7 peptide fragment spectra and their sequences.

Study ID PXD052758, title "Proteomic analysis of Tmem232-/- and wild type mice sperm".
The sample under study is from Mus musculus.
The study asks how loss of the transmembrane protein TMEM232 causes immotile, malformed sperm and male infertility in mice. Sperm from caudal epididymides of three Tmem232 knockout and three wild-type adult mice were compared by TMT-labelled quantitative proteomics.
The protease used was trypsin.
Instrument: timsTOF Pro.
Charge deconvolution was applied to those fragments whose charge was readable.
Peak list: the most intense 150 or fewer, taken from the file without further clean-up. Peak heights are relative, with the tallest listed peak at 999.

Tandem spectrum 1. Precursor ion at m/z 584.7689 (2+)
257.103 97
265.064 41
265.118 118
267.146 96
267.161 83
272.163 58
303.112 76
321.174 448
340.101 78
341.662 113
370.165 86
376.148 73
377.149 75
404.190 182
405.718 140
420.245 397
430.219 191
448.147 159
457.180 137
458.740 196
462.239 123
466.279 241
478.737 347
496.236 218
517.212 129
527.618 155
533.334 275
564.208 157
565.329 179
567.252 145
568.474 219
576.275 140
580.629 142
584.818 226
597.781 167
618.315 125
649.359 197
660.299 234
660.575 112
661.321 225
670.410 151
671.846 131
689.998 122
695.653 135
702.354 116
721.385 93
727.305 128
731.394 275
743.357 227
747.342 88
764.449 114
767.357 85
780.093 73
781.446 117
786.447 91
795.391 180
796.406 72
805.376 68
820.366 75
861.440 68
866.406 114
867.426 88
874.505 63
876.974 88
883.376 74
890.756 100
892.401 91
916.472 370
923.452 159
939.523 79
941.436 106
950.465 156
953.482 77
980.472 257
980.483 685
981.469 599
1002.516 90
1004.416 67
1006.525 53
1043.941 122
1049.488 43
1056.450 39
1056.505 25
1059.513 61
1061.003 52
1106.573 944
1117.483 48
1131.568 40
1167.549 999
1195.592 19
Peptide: GMGGAM[Oxidation]DLVSSK
ID confidence: strong, 90%
Fragment ions:
321.174  y3
420.245  y4
916.472  y10-CH4SO
731.394  y7-CH4SO
533.334  y5
980.472  y10
795.391  y7
923.452  y9
303.112  b4
1004.416  b11-H2O

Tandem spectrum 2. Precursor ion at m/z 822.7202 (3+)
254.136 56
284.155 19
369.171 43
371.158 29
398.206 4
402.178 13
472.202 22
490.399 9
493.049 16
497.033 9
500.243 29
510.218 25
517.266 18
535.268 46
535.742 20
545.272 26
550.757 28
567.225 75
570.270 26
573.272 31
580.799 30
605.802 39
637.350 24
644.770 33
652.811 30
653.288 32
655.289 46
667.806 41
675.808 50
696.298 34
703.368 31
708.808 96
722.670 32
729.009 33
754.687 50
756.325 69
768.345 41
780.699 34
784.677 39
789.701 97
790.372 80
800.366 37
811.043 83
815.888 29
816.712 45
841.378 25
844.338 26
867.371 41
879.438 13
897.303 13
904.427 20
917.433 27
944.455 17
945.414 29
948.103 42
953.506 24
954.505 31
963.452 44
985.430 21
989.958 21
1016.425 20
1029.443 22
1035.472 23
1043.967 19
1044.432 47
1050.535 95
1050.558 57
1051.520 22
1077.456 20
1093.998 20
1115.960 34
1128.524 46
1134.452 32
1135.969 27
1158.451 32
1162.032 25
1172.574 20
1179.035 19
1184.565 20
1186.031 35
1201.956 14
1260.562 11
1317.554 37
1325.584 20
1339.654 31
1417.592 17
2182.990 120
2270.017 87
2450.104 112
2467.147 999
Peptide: VPSPC[Carbamidomethyl]KEGC[Carbamidomethyl]LC[Carbamidomethyl]QPGYVVHNHK
ID confidence: strong, 90%
Fragment ions:
2182.990  b19
789.701  y20+++
708.808  b12++
2270.017  y19
1050.558  y9
535.268  y4
1128.524  b10
816.712  p-H2O+++
963.452  y16++
867.371  b15++
644.770  b11++
953.506  y8
284.155  b3
517.266  y9-NH3++
879.438  y7-NH3
398.206  y3

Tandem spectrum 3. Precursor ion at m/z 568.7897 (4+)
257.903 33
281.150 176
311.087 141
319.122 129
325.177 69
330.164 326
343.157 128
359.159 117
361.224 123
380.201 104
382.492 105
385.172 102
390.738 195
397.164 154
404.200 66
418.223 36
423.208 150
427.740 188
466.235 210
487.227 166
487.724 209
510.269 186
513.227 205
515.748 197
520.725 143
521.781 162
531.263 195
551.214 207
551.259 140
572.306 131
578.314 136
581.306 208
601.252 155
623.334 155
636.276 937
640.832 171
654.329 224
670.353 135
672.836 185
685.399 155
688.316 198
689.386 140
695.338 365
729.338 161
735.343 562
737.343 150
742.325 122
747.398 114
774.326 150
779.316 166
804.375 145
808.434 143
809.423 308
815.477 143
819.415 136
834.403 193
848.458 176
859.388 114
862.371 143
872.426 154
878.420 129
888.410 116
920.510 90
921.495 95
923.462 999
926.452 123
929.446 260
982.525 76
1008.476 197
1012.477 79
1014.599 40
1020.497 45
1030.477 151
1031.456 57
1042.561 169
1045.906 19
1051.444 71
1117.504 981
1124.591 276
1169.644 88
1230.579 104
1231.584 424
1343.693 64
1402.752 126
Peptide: KTLDKDPMLLSGTHVMEGSGR
ID confidence: strong, 90%
Fragment ions:
1117.504  y11
636.276  y6
735.343  y7
330.164  internal TLD
515.748  y10++
1042.561  b9
487.227  y9++
521.781  b9++
729.338  y14-NH3++
1030.477  y10
578.314  b10++
1230.579  y12
1012.477  y10-H2O
1343.693  y13

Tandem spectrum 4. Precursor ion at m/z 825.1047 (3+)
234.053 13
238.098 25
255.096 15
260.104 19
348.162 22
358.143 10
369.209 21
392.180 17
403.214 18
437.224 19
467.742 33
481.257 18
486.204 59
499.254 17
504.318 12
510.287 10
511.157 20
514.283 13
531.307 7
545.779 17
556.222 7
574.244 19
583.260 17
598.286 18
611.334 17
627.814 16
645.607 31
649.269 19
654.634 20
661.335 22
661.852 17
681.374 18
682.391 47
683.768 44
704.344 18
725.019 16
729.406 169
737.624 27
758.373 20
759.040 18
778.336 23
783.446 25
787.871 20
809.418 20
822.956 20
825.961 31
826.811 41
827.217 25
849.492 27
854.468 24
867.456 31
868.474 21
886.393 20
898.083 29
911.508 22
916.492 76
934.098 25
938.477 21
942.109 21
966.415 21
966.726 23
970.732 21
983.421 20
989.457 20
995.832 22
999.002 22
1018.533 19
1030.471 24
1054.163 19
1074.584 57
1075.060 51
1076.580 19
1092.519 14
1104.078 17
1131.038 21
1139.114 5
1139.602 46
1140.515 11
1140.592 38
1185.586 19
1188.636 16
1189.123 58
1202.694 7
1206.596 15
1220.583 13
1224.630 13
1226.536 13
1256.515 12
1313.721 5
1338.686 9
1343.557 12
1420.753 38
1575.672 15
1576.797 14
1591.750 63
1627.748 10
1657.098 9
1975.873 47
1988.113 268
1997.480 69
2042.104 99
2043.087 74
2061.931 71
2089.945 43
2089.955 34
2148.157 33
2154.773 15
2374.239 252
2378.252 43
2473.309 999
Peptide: VPEC[Carbamidomethyl]PAGFVRPPLIIFSVDGFR
ID confidence: strong, 90%
Fragment ions:
1988.113  y18
2374.239  y21
486.204  b4
1074.584  y19++
1420.753  b13
2148.157  y19
1076.580  b20++
583.260  b5
1139.114  y20++

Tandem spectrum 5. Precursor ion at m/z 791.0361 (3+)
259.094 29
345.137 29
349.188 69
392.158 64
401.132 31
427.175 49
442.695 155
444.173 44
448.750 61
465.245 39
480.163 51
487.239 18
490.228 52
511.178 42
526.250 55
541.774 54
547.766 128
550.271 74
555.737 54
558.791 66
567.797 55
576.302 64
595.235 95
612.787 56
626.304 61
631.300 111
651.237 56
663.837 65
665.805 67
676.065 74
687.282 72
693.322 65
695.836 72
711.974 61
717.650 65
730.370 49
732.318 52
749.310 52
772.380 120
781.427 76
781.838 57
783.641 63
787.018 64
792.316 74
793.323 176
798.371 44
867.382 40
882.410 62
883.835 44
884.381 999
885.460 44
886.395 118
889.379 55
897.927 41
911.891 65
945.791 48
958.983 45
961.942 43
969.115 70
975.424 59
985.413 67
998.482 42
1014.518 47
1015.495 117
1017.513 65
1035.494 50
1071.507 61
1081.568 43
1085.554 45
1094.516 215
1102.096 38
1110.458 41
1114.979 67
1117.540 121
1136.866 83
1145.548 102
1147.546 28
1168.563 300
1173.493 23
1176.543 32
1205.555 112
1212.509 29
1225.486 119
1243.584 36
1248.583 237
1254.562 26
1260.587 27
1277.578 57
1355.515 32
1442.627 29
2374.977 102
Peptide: IKEEQGLMSTC[Carbamidomethyl]PLPTC[Carbamidomethyl]YESK
ID confidence: strong, 90%
Fragment ions:
884.381  y7
1094.516  y9
442.695  y7++
547.766  y9++
1117.540  b10
550.271  b10-H2O++
1277.578  b11
526.250  y4
490.228  y8-H2O++
444.173  internal EEQG
998.482  b9-H2O
465.245  b8++
1442.627  y12
1254.562  y10

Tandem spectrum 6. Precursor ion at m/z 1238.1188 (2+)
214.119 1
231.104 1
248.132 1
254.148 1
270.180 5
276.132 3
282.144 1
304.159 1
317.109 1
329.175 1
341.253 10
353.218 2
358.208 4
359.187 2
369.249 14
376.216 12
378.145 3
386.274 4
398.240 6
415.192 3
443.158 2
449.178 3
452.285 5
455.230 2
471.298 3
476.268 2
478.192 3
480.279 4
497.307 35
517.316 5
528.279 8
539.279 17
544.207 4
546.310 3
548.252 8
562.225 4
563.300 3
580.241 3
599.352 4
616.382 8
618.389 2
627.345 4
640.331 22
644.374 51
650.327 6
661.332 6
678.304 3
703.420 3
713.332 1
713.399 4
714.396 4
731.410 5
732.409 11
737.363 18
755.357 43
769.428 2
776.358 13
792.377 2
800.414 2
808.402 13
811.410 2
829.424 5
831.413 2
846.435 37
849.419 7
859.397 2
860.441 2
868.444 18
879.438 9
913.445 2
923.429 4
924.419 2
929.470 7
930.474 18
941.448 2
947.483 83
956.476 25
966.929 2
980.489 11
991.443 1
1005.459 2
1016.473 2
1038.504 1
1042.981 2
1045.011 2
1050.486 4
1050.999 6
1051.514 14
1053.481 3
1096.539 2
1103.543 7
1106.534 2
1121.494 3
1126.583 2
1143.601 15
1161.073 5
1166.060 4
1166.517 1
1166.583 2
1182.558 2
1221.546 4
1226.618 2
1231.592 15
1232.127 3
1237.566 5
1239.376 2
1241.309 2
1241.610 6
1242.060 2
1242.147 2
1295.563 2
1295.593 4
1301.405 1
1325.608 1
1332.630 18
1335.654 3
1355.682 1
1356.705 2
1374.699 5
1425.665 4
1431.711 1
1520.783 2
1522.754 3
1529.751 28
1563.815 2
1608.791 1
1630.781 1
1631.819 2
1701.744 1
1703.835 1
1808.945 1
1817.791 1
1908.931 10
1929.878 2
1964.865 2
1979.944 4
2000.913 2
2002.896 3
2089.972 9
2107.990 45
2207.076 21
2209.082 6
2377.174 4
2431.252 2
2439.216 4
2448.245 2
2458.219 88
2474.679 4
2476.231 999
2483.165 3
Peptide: VGLVQFSDTPVTEFSLDTYQTK
ID confidence: very strong, 99%
Fragment ions:
947.483  b9
644.374  b6
755.357  y6
846.435  b8
497.307  b5
640.331  y5
868.444  y7
1332.630  y11
539.279  y4
1231.592  y10
1143.601  b11
369.249  b4
376.216  y3
341.253  a4
2089.972  y18-NH3
616.382  a6
1103.543  y19++
929.470  b9-H2O
398.240  internal GLVQ
731.410  b7
270.180  b3
480.279  b5-NH3
627.345  b6-NH3
713.399  b7-H2O
358.208  y3-H2O
478.192  internal QFSD
359.187  y3-NH3
1126.583  b11-NH3
1703.835  b16-NH3
1431.711  y12
1355.682  b13-H2O

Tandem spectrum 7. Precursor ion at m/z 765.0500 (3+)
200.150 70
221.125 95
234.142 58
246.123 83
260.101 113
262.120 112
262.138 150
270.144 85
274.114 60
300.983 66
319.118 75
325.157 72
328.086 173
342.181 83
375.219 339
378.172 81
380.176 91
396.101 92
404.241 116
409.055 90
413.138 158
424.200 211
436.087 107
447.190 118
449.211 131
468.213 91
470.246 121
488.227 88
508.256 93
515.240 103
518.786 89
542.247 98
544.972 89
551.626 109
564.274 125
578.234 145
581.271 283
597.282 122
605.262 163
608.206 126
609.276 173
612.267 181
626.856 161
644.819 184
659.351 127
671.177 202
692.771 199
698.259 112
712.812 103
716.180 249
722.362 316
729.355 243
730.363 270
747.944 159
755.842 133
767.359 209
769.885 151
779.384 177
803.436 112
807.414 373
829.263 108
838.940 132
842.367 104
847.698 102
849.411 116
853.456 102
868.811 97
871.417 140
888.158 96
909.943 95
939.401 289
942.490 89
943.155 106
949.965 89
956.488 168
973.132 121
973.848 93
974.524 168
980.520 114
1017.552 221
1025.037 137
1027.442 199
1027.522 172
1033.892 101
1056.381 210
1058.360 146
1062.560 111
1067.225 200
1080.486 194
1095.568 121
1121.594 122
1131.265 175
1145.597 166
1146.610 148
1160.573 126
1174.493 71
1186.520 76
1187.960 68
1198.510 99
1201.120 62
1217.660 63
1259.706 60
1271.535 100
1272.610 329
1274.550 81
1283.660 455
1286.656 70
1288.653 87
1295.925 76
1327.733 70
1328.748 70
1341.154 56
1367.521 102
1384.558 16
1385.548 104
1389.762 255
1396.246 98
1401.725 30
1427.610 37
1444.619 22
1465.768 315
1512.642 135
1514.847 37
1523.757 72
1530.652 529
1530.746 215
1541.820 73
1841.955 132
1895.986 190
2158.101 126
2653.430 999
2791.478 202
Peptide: VMSEPLSC[Carbamidomethyl]AARLQAVASM[Oxidation]VEK
ID confidence: strong, 90%
Fragment ions:
807.414  b15++
375.219  y3
722.362  b13++
1389.762  y13
779.384  y7
447.190  b4